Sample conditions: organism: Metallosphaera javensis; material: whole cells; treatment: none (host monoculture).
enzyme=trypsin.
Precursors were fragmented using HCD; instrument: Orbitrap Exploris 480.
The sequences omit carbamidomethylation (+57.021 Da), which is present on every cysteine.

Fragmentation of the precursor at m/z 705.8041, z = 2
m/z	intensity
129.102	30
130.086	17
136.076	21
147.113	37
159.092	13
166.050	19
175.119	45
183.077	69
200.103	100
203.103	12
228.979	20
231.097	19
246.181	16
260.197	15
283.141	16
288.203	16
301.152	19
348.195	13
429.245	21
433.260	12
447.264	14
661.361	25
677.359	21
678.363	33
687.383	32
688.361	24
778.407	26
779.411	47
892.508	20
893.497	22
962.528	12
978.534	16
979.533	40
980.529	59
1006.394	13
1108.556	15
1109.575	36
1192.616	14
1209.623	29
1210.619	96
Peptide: QYLDEDEDDLR
Confidence: fairly high
Modifications: none | Precursor error: -0.7 ppm | Explained intensity: 8% | Backbone bonds with an ion: 3 of 10
Identified fragments: 175.119 [y1]; 288.203 [y2]; 1006.394 [y8]; 136.076 [immonium Y]